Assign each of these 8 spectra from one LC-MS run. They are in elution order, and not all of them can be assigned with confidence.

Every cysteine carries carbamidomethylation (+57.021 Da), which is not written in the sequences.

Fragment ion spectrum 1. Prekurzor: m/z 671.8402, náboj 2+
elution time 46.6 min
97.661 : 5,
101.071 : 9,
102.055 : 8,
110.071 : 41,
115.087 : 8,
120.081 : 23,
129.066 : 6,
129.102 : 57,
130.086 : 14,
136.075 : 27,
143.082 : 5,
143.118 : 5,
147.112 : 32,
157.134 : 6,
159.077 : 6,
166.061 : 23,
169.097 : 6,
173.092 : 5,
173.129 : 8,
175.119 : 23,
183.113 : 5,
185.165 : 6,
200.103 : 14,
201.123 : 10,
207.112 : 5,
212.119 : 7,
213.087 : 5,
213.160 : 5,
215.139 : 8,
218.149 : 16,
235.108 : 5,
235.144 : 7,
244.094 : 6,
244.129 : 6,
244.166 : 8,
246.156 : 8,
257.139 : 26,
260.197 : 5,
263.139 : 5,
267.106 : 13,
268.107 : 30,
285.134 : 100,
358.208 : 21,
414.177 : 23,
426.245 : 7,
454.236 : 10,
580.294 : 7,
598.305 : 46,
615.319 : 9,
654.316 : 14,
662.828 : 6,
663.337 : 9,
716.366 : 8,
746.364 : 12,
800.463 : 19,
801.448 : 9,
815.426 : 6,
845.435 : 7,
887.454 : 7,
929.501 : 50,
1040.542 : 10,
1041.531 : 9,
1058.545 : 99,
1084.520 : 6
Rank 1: FHEQ[+0.9840]EAQIIAR [80%]; alternatively FHEQEAQ[+0.9840]IIAR [15%]
Positional isomers that this scan does not fully resolve.
Peak labels (best match): b2 (285.134), y9 (1058.545), y8 (929.501), y10++ (598.305), immonium H (110.071), a2 (257.139), immonium F (120.081), b3 (414.177), y1 (175.119), y7 (800.463), internal AQ (200.103), internal HE (267.106), y9-H2O (1040.542), immonium Q (101.071), immonium E (102.055), y2 (246.156), parent-H2O++ (662.828)

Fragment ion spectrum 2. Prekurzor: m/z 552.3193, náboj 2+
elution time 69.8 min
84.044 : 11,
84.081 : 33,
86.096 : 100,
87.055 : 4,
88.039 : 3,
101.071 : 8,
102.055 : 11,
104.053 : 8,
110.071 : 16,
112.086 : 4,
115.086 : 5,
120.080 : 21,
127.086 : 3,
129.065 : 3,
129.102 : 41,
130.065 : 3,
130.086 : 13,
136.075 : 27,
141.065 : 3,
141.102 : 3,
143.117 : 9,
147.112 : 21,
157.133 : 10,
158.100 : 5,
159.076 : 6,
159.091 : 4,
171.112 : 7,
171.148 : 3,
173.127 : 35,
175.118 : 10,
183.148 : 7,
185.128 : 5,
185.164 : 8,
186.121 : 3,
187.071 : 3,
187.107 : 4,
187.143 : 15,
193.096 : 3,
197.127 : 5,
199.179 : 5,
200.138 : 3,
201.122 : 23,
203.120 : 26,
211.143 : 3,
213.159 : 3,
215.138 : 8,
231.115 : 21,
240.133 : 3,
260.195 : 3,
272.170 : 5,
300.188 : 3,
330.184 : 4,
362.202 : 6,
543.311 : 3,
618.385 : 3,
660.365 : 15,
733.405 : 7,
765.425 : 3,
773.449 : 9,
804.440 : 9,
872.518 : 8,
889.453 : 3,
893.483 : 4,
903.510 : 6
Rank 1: MVVIGLQGGTK picked at isotope +1 [99%]
Bonds covered: 5 of 10
Residues the ladder does not order: M1-V2, G5-Q7, G8-T10
Peak labels: immonium L/I (86.096), y1-H2O (129.102), immonium K-NH3 (84.081), a2 (203.120), y1 (147.112), b2 (231.115), y7 (660.365), y1-NH3 (130.086), immonium Q-NH3 (84.044), y8 (773.449), immonium M (104.053), immonium Q (101.071), y9 (872.518), y4 (362.202), b3 (330.184)

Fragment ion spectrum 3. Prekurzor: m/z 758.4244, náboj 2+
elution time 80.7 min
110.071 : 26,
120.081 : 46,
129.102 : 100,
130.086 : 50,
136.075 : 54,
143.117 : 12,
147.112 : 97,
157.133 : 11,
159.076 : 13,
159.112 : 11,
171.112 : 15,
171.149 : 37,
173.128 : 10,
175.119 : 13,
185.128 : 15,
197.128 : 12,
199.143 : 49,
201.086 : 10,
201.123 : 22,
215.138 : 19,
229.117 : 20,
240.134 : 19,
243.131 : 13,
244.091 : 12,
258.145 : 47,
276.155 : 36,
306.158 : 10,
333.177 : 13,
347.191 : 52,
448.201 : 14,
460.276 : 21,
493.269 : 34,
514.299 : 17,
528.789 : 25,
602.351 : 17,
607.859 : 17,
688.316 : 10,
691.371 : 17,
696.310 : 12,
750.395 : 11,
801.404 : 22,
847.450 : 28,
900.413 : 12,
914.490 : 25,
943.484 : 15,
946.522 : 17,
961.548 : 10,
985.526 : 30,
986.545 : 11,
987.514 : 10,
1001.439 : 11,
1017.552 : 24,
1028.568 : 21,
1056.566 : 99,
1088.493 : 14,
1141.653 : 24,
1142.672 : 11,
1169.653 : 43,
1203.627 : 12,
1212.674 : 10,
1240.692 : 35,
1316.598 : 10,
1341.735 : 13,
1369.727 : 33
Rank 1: SVN[+0.9840]RTELIAAIAEK [90%]
Mass error: +2.5 ppm
Bonds covered: 9 of 13
Residues the ladder does not order: S1-N3, R4-E6
Peak labels: y1-H2O (129.102), b10 (1056.566), y1 (147.112), y3 (347.191), y1-NH3 (130.086), y2-H2O (258.145), b11 (1169.653), y2 (276.155), b12 (1240.692), b9++ (493.269), b13 (1369.727), b9 (985.526), b8 (914.490), b10++ (528.789), a11 (1141.653), b7 (801.404), y4 (460.276), a10 (1028.568), internal EL-CO (215.138), y11++ (607.859), y6 (602.351), internal IA (185.128), a13 (1341.735), internal EL (243.131), a2 (159.112), internal IA-CO (157.133), internal AE (201.086), b6 (688.316)

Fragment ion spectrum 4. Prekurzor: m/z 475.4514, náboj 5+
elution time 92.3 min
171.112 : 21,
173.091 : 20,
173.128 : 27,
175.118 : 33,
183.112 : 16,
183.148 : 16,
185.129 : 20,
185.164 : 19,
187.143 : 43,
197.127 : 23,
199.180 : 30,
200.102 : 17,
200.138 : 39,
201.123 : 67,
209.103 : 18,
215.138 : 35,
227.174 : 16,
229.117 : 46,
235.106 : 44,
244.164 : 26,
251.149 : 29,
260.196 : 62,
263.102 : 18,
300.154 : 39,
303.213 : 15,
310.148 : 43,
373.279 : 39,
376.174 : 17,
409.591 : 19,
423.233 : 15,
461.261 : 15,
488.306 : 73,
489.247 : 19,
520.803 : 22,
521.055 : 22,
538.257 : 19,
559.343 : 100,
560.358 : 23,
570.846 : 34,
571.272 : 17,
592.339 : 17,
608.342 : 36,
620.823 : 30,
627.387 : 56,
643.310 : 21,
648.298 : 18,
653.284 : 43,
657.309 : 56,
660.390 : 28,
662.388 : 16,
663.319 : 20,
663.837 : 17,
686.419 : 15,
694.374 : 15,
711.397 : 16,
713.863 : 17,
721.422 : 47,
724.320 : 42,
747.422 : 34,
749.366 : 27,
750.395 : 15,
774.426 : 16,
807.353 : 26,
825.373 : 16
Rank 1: TAHLDDATLTHHLAQSTADLLK picked at isotope +1 [99%]
Bonds covered: 15 of 21
Residues the ladder does not order: T1-A2, L9-H12, L13-A14, L21-K22
Peak labels: y5 (559.343), y4 (488.306), y2 (260.196), b12++ (657.309), y3++ (187.143), b3 (310.148), b6 (653.284), b7 (724.320), internal ADL (300.154), y3 (373.279), y7 (747.422), y6 (660.390), b14++ (749.366), b8-H2O (807.353), b2 (173.091), b5 (538.257), internal THH (376.174), b8 (825.373), y14++ (774.426), b4 (423.233)

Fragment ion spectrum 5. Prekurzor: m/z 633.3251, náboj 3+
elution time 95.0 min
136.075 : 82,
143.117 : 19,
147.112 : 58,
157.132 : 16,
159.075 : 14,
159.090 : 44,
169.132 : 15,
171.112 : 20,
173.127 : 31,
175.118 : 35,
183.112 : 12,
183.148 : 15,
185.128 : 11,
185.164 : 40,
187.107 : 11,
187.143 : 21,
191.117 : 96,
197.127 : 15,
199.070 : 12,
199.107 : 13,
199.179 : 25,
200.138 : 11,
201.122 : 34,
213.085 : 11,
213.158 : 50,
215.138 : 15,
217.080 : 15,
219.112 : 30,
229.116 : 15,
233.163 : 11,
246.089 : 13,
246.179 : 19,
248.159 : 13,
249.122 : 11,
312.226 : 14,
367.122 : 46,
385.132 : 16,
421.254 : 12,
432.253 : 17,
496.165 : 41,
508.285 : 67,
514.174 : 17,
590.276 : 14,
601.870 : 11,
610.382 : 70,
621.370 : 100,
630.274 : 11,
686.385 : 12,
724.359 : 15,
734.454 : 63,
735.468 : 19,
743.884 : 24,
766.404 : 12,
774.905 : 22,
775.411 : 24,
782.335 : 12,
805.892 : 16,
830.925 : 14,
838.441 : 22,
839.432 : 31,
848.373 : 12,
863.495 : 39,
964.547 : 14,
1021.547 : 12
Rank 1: AFESQREPLGTFTWVK picked at isotope +2 [75%]
Peak labels: a2 (191.117), y1 (147.112), immonium W (159.090), y14++ (839.432), b2 (219.112), y13++ isotope (775.411), y13++ (774.905), y7 (838.441), y2 (246.179), y3 (432.253)

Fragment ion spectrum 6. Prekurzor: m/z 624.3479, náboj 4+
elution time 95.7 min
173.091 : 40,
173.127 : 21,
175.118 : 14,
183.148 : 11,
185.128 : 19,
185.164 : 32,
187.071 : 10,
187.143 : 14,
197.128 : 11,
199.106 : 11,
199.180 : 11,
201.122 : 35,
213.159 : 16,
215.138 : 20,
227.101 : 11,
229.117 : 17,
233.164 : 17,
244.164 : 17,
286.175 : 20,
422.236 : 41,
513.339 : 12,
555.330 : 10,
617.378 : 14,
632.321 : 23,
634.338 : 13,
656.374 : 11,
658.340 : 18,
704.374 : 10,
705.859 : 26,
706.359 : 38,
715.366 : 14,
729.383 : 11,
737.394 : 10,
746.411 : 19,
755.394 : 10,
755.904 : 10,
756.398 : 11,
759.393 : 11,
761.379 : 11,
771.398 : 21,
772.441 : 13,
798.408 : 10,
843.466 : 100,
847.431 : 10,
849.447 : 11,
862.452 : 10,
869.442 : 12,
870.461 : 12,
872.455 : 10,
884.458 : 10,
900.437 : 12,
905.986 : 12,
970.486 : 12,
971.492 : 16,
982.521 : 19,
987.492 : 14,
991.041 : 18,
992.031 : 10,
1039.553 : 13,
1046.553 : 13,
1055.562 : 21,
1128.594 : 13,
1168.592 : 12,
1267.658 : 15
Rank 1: TAIVEGLAQRIVN[+0.9840]GEVPESLRNK [75%]; alternatively TAIVEGLAQ[+0.9840]RIVNGEVPESLRNK [15%]
Positional isomers that this scan does not fully resolve.
Peak labels (best match): y7 (843.466), y7++ (422.236), b2 (173.091), y19++ (1055.562), b3 (286.175), y6 (746.411), y18-NH3++ (982.521), y18++ (991.041), y19-H2O++ (1046.553), b20++ (1039.553), y10 (1128.594), y16++ (905.986), y15++ (870.461), y6-NH3 (729.383)

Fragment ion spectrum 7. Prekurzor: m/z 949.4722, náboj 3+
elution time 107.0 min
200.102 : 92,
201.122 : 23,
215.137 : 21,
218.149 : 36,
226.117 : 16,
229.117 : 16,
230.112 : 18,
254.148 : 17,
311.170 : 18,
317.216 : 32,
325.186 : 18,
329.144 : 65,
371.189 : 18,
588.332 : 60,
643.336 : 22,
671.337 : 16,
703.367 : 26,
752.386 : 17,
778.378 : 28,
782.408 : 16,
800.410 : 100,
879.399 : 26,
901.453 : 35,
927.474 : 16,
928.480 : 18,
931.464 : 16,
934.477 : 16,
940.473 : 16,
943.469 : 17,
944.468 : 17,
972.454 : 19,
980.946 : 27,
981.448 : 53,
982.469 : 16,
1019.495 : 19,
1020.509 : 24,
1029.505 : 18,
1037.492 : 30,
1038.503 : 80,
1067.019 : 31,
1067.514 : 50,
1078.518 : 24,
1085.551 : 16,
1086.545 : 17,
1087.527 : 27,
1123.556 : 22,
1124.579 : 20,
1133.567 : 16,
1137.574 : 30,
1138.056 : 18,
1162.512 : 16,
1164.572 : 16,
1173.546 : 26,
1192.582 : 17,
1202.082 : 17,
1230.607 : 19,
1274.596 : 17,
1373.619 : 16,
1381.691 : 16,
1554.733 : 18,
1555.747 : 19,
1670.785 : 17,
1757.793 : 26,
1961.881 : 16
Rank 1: AQELGATVIGFSDSSGWVHTPDGVDVAK picked at isotope +3 [99%]
Bonds covered: 14 of 27
Residues the ladder does not order: A1-Q2, L4-T7, G10-D13, S14-W17, G23-D25, A27-K28
Peak labels: y8 (800.410), b2 (200.102), y10 (1038.503), b3 (329.144), y6 (588.332), y19++ isotope (981.448), y2 (218.149), y9 (901.453), y3 (317.216), y20++ (1037.492), y11 (1137.574), y19++ (980.946), y7 (703.367), y10-H2O (1020.509), y21-NH3++ (1078.518), y2-NH3 (201.122), a7 (643.336), y15 isotope (1555.747), y15 (1554.733), internal QEL (371.189), internal GAT (230.112), y24-H2O++ (1192.582), b8-H2O (752.386), y8-H2O (782.408), b7 (671.337)

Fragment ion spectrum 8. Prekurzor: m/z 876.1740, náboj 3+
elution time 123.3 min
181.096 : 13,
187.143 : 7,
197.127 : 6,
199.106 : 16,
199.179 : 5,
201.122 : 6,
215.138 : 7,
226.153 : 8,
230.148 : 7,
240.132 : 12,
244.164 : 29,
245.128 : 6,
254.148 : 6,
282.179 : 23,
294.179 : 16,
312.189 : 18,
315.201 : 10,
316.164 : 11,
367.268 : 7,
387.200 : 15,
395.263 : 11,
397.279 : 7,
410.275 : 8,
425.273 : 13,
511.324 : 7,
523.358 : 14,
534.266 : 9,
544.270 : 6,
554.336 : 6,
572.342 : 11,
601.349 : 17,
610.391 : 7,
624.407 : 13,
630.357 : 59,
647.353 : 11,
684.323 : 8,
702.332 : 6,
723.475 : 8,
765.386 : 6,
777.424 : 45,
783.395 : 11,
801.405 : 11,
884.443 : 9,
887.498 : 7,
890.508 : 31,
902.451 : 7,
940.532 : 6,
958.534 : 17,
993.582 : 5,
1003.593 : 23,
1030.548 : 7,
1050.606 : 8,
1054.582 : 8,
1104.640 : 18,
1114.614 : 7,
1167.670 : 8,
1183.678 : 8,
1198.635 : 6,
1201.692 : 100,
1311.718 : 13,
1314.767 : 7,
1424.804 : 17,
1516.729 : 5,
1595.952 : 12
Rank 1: ASVGGTTQVTKPALIPTLLFPFAAPK picked at isotope +1 [99%]
Bonds covered: 14 of 25
Residues the ladder does not order: A1-Q8, P12-A13, P21-A23, P25-K26
Peak labels: y11 (1201.692), y6 (630.357), y7 (777.424), y8 (890.508), y2 (244.164), y9 (1003.593), internal PAL (282.179), internal IPT (312.189), y10 (1104.640), b15 (1424.804), y11++ (601.349), internal IPT-H2O (294.179), internal PT (199.106), internal PFAA (387.200), internal PT-H2O (181.096), internal LIPT (425.273), b14 (1311.718), b3-H2O (240.132), y15 (1595.952), internal PTLLF (572.342), internal PFA (316.164), internal PALI (395.263), b9-H2O (783.395), b9 (801.405), b14-H2O++ (647.353), y3 (315.201), b10-H2O (884.443), internal KPAL (410.275), b8-H2O (684.323), y2-H2O (226.153), y11-H2O (1183.678), internal TL (215.138), a3 (230.148), b11 (1030.548), internal TL-CO (187.143), y12 (1314.767), b10 (902.451), b8 (702.332), internal VT (201.122), internal TL-H2O (197.127), b13 (1198.635), internal FP (245.128)

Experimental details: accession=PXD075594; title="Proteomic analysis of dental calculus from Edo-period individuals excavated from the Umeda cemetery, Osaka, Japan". The sample: organism: Homo sapiens; material: dental calculus (archaeological). Cleaved with trypsin. Recorded with HCD fragmentation (instrument: Q Exactive Plus).